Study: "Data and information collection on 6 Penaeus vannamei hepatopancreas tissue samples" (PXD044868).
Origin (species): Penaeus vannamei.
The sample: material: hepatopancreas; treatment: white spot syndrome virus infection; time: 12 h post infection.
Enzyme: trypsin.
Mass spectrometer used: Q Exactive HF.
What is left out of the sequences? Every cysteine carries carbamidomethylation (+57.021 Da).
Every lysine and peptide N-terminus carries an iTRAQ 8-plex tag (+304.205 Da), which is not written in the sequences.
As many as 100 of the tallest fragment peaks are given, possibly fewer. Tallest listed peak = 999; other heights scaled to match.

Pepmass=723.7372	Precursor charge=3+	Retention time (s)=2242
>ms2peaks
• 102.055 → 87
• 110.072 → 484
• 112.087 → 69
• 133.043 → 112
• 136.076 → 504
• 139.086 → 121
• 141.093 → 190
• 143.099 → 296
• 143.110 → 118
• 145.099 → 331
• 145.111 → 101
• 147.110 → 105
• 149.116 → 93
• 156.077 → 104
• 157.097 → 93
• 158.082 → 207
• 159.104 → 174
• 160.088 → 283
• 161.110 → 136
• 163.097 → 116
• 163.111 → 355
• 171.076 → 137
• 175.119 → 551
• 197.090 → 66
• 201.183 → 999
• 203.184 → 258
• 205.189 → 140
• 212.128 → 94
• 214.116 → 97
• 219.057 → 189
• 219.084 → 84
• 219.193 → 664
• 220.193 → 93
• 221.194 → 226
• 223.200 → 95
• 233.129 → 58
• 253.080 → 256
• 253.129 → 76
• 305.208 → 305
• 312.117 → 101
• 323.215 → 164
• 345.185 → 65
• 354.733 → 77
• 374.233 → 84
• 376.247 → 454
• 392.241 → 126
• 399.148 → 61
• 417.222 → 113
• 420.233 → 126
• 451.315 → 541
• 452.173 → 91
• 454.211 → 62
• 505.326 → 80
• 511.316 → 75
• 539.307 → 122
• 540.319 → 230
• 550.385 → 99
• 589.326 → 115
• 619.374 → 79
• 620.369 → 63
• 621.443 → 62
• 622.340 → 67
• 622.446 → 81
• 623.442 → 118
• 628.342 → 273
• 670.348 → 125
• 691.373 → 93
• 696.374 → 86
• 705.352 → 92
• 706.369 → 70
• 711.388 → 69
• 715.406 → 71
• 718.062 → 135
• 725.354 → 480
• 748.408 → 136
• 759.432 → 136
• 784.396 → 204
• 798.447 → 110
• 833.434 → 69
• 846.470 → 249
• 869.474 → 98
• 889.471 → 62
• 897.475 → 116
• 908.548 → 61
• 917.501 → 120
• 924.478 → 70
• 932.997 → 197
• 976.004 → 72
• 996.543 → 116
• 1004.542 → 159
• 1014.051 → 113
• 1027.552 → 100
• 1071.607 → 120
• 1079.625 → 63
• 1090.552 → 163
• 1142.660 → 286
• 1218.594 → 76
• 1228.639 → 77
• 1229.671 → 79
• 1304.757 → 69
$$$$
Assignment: SLNELNDIEETKR (weak, 50%)
Neutral mass: 2168.190 Da
Peaks accounted for:
mz,ion
102.055,E immonium
112.087,R-NH3 immonium
175.119,y1+
305.208,tag ion
354.733,y3++
392.241,b1+
505.326,b2+
540.319,y6++
589.326,y7-NH3++
619.374,b3+
711.388,y9++
718.062,precursor-NH3+++
748.408,b4+
889.471,y12++
1079.625,y6+
1090.552,b7+